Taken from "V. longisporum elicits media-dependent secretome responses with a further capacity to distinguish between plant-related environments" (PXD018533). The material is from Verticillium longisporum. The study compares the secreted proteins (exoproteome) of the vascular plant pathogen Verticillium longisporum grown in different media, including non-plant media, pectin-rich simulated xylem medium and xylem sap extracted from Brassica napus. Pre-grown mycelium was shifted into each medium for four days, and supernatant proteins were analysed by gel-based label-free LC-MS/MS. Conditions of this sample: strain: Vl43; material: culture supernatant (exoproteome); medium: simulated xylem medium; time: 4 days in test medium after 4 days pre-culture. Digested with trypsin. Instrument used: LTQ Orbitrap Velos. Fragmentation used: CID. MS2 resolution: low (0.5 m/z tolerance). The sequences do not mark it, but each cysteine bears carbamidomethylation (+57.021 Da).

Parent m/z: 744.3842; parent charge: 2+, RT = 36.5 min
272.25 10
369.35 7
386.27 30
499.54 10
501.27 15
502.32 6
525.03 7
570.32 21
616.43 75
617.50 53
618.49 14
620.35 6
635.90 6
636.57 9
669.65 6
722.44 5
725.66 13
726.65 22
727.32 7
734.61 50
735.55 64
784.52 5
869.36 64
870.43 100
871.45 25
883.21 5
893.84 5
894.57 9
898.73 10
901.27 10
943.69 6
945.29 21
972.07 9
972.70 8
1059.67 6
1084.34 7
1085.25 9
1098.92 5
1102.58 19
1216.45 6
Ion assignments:
ion	m/z
y2 +PR	272.25
y3 +N	386.27
y4 +I	499.54
y5 +A	570.32
y6 +V	669.65
y7 +D	784.52
y8 +N	898.73
b10	1102.58
y3-17	369.35
parent-18^2+	735.55
Candidate sequences:
1. QFNSLNDVAINPR (confidence 99%)
Mods: none | Elemental formula: C64H102N20O21 | Calculated monoisotopic mass: 1486.7528 Da | Precursor error: +0.7 ppm | Backbone bonds with an ion: 7 of 12 | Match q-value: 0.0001 | Precursor neutral mass: 1486.754 Da | Residues the ladder does not order: Q1-L5, P12-R13